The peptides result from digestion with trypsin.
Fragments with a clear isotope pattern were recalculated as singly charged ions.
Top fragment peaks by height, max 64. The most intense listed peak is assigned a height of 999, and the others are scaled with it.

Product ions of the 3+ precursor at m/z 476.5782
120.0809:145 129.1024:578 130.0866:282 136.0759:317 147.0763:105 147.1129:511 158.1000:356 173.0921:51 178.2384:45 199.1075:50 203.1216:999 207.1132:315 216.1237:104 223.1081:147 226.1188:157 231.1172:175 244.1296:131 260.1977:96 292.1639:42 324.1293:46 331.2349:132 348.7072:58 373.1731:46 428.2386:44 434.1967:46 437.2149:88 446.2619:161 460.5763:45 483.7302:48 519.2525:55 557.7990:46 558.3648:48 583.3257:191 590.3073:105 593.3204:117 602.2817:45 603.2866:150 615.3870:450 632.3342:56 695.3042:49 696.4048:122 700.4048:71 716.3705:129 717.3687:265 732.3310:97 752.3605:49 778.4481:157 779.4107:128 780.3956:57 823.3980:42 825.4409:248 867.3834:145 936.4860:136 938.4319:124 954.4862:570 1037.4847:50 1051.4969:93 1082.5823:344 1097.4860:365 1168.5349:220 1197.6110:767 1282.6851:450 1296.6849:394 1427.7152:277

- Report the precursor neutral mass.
  Neutral mass = 3 × (m/z − 1.00728) = 1426.713 Da.

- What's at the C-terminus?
  K = lysine.

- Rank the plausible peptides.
  * MVDKEELHDAIK	high, 99%

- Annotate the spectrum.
  y1-H2O (129.1024), y1-NH3 (130.0866), y1 (147.1129), a2 (203.1216), b2 (231.1172), internal DK (244.1296), y2 (260.1977), y5++ (292.1639), internal HDA (324.1293), y3 (331.2349), y6++ (348.7072), internal DKE (373.1731), internal LHDA (437.2149), y4 (446.2619), y5 (583.3257), y10-H2O++ (590.3073), b5 (603.2866), y6 (696.4048), b6 (732.3310), y7 (825.4409), y8-H2O (936.4860), y8 (954.4862), y9 (1082.5823), b9 (1097.4860), b10 (1168.5349), y10 (1197.6110), y11 (1296.6849), precursor (1427.7152)

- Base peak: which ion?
  The ion observed at m/z 203.1216 is a2. It represents the first 2 residues (MV), charge 1+, minus CO.

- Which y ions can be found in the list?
  y1, y2, y3, y4, y5, y6, y7, y8, y9, y10 and y11.

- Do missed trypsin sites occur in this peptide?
  It contains 1, located after K4.

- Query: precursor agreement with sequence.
  m/z (calc) = 476.5781; error = +0.1 ppm.